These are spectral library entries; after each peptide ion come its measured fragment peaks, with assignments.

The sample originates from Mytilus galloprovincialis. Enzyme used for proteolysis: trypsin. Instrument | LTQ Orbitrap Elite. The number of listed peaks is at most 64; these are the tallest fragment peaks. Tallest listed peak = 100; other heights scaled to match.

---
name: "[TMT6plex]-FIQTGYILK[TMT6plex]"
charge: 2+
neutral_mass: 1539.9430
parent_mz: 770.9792
masses: [110.071, 120.081, 136.076, 173.149, 175.119, 175.157, 186.153, 188.160, 193.097, 218.150, 219.113, 229.167, 230.113, 230.170, 242.150, 248.180, 251.248, 253.242, 253.254, 255.261, 259.141, 259.262, 259.274, 261.268, 263.275, 276.167, 301.207, 317.176, 322.140, 349.244, 351.312, 376.276, 377.239, 400.276, 405.177, 435.223, 450.198, 462.329, 489.360, 490.323, 507.348, 513.358, 545.271, 590.387, 602.444, 612.429, 618.381, 663.456, 691.434, 719.429, 741.471, 765.506, 776.450, 822.529, 911.520, 923.575, 939.516, 1034.604, 1051.635, 1052.594, 1165.683, 1311.769, 1383.818, 1385.820]
heights: [6, 9, 16, 4, 5, 3, 5, 9, 4, 2, 2, 3, 2, 100, 3, 4, 61, 46, 52, 60, 3, 68, 56, 80, 2, 13, 2, 6, 4, 29, 4, 23, 50, 3, 2, 2, 2, 9, 19, 24, 3, 4, 2, 6, 7, 3, 20, 2, 5, 6, 7, 5, 17, 10, 15, 9, 19, 3, 4, 8, 2, 3, 7, 4]
assignment: [null, "imm(F)", "imm(Y)", null, null, null, null, null, null, null, null, null, null, "intact tag", null, null, null, null, null, null, null, null, null, null, null, null, null, null, "internal TGY", "a1", null, "y1", "b1", null, null, "internal TGYI", "internal QTGY", "a2", "y2", "b2", null, null, null, "a3", "y3", null, "b3", null, "a4", "b4", null, "y4", "b5", "y5", "a6", "y6", "b6", null, "y7", "b7", "b8", null, null, null]
Posterior probability: 0.99

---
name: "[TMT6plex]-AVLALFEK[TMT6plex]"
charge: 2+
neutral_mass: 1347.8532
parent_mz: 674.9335
masses: [110.071, 120.081, 136.076, 173.149, 175.119, 185.128, 186.153, 188.159, 213.160, 229.166, 229.186, 230.170, 233.128, 233.165, 248.181, 251.247, 253.242, 253.254, 255.261, 257.255, 259.262, 259.274, 261.123, 261.269, 273.212, 274.119, 284.139, 284.197, 298.212, 301.207, 313.187, 317.176, 330.270, 344.172, 351.311, 372.281, 376.276, 393.233, 400.275, 411.701, 485.364, 489.358, 505.318, 513.359, 523.339, 556.399, 584.396, 652.387, 657.342, 669.481, 685.340, 697.481, 765.469, 822.391, 836.508, 844.539, 949.590, 1048.645, 1061.659, 1080.559, 1191.730, 1194.750, 1195.730, 1348.859]
heights: [24, 14, 5, 4, 4, 4, 7, 9, 3, 3, 3, 100, 3, 3, 10, 68, 91, 60, 57, 64, 75, 65, 5, 69, 28, 4, 4, 6, 3, 62, 3, 7, 3, 3, 5, 23, 31, 3, 56, 3, 4, 4, 13, 41, 3, 4, 63, 25, 4, 4, 20, 21, 14, 7, 15, 5, 15, 3, 3, 3, 8, 7, 3, 8]
assignment: [null, "imm(F)", null, null, null, null, null, null, null, null, null, "intact tag", null, null, null, null, null, null, null, null, null, null, null, null, "a1", null, null, "internal VLA", "internal LAL", "b1", null, null, null, null, null, "a2", "y1", null, "b2", null, "a3", null, "y2", "b3", null, "a4", "b4", "y3", null, "a5", null, "b5", "y4", null, "y5", null, "y6", null, null, null, null, null, null, "prec"]
Posterior probability: 0.99

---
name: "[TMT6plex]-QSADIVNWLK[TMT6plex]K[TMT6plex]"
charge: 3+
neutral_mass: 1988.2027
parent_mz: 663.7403
masses: [110.071, 120.081, 132.141, 136.076, 159.092, 159.133, 173.150, 175.119, 186.153, 188.160, 201.123, 220.071, 230.170, 247.177, 247.197, 248.180, 251.247, 253.254, 255.248, 255.261, 257.255, 257.268, 259.122, 259.274, 261.269, 274.104, 313.243, 315.264, 317.202, 330.233, 330.270, 351.311, 358.229, 376.276, 387.187, 473.328, 477.322, 487.307, 505.318, 516.296, 585.318, 618.399, 631.325, 689.433, 689.488, 733.534, 744.410, 843.476, 846.614, 926.488, 957.519, 975.596, 989.603, 1032.688, 1083.621, 1143.586, 1146.728, 1151.800, 1245.792, 1256.666, 1474.842, 1659.930, 1672.949, 1831.074]
heights: [13, 5, 2, 5, 12, 2, 2, 4, 3, 9, 2, 3, 71, 2, 2, 58, 37, 40, 43, 52, 67, 59, 3, 70, 100, 4, 3, 2, 3, 6, 3, 5, 8, 24, 2, 2, 3, 2, 3, 3, 3, 3, 32, 3, 3, 7, 12, 5, 5, 3, 7, 3, 2, 4, 5, 2, 3, 4, 2, 2, 4, 2, 2, 4]
assignment: [null, null, null, null, "imm(W)", null, null, null, null, null, null, null, "intact tag", null, null, null, null, null, null, null, null, null, null, null, null, null, null, null, null, "a1", null, null, "b1", "y1", null, null, null, null, null, "b3", null, null, "b4", null, null, "y2", "b5", "b6", "y3", null, "b7", null, null, "y4", null, "b8", "y5", null, "y6", "b9", null, null, null, null]
Posterior probability: 0.99

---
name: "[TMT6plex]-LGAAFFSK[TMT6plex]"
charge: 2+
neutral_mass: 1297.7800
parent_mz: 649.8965
masses: [110.071, 120.081, 132.142, 136.076, 173.150, 175.119, 176.160, 186.153, 188.160, 215.114, 229.167, 230.170, 232.141, 248.181, 253.242, 253.255, 256.166, 257.256, 257.268, 259.274, 261.269, 272.172, 315.177, 315.259, 319.176, 343.254, 349.244, 362.182, 376.276, 377.239, 379.210, 400.276, 434.260, 443.318, 463.307, 471.313, 505.334, 513.358, 514.356, 533.328, 542.350, 610.376, 611.349, 632.397, 661.425, 674.438, 689.417, 731.464, 757.444, 765.421, 808.492, 818.491, 828.482, 836.486, 921.516, 923.511, 941.533, 956.538, 1139.623, 1140.626, 1141.657, 1143.630, 1144.651, 1298.788]
heights: [6, 15, 3, 3, 3, 10, 7, 4, 11, 3, 3, 100, 2, 6, 33, 55, 3, 62, 89, 93, 98, 3, 3, 18, 2, 14, 3, 3, 12, 3, 3, 11, 6, 8, 11, 19, 4, 3, 6, 11, 19, 11, 2, 11, 6, 2, 13, 5, 9, 2, 3, 3, 5, 3, 4, 2, 2, 8, 5, 6, 17, 6, 4, 11]
assignment: [null, "imm(F)", null, null, null, null, null, null, null, null, null, "intact tag", null, null, null, null, null, null, null, null, null, null, null, "a1", null, "b1", null, null, "y1", null, null, "b2", null, "a3", "y2", "b3", null, null, "a4", null, "b4", "y3", null, null, "a5", null, "b5", null, "y4", null, "a6", null, "y5", "b6", null, "b7", null, "y7", null, null, null, null, null, "prec"]
Posterior probability: 0.99

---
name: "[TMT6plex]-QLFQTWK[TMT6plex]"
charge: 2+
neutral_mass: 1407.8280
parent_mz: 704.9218
masses: [101.071, 110.071, 120.081, 136.075, 173.150, 175.119, 175.157, 185.092, 186.153, 188.160, 201.222, 212.103, 226.119, 229.166, 230.170, 233.165, 247.197, 248.181, 251.248, 253.254, 255.248, 255.261, 257.268, 259.274, 261.160, 276.134, 313.244, 315.259, 317.194, 330.233, 330.271, 351.311, 357.225, 358.229, 376.276, 389.218, 399.198, 401.192, 405.218, 441.312, 443.318, 471.313, 562.354, 590.385, 618.381, 635.405, 663.402, 718.446, 729.413, 745.442, 746.440, 774.434, 791.459, 819.488, 847.487, 938.532, 989.547, 1051.611, 1233.677, 1250.721, 1251.710, 1253.721, 1333.019, 1408.833]
heights: [2, 9, 8, 4, 6, 1, 2, 1, 4, 8, 1, 1, 2, 2, 69, 1, 5, 13, 41, 47, 75, 49, 45, 100, 1, 3, 1, 3, 5, 22, 2, 6, 2, 39, 17, 1, 1, 2, 1, 1, 7, 22, 13, 4, 15, 2, 13, 4, 1, 2, 14, 2, 6, 2, 4, 5, 1, 3, 2, 3, 7, 5, 1, 6]
assignment: ["imm(Q)", null, "imm(F)", null, null, null, null, null, null, null, null, null, null, null, "intact tag", null, null, null, null, null, null, null, null, null, null, null, null, null, null, "a1", null, null, null, "b1", "y1", "internal LFQ", null, null, null, null, "a2", "b2", "y2", "a3", "b3", null, "y3", "a4", "b4-NH3", null, "b4", "y4-NH3", "y4", "a5", "b5", "y5", null, "y6", null, null, null, null, null, "prec"]
Posterior probability: 0.99